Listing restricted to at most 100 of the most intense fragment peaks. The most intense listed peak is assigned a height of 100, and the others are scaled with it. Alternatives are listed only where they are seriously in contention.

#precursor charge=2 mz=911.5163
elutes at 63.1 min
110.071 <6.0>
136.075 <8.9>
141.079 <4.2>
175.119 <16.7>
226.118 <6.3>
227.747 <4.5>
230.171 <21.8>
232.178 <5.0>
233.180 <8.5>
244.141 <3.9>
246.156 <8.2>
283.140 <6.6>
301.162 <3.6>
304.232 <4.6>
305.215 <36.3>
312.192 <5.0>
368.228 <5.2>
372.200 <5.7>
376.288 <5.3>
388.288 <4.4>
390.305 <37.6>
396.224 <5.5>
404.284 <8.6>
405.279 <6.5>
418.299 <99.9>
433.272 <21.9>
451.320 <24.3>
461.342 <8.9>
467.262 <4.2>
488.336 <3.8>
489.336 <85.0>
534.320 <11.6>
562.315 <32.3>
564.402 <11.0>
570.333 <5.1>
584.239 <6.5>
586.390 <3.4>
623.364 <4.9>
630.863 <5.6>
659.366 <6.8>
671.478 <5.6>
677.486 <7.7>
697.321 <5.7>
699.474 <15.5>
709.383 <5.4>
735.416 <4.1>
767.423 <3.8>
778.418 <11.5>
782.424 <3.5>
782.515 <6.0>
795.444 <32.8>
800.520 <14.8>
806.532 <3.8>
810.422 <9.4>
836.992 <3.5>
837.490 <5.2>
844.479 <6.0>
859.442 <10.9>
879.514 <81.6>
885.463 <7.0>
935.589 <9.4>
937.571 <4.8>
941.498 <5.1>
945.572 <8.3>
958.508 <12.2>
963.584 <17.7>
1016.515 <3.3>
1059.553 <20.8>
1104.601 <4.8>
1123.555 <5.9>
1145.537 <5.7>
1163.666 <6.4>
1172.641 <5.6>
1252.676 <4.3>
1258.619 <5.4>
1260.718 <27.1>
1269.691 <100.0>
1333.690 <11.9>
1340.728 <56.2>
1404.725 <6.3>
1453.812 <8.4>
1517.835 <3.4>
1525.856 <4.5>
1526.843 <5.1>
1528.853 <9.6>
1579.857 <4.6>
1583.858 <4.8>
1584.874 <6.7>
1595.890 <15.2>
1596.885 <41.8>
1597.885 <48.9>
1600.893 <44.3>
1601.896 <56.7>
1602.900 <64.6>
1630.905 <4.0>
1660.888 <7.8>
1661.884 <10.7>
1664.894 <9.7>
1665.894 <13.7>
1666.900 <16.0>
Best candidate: [TMTpro]-QEPPEMELLK[TMTpro] (90%)
Molecular formula: C69[13C]14H138N14[15N]4O24S | Error: -1.2 ppm | Explained intensity: 15% | Protein's organism: Homo sapiens | Neutral mass: 1821.018 Da
Fragment annotation: 305.22: whole tag, 405.28: a1, 433.27: b1, 451.32: y1, 534.32: a2, 562.32: b2, 564.40: y2, 630.86: y8++, 659.37: b3, 677.49: y3, 806.53: y4, 885.46: b5, 937.57: y5, 1145.54: b7, 1163.67: y7, 1258.62: b8, 1260.72: y8

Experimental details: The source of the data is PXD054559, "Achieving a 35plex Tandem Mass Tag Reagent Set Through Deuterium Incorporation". Sample: Homo sapiens. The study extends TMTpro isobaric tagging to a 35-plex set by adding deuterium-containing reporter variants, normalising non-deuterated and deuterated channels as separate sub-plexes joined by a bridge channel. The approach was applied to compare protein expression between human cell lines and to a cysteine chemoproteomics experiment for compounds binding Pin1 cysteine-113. The sample: material: cells. Proteins were subjected to digestion with trypsin. Fragmentation = HCD.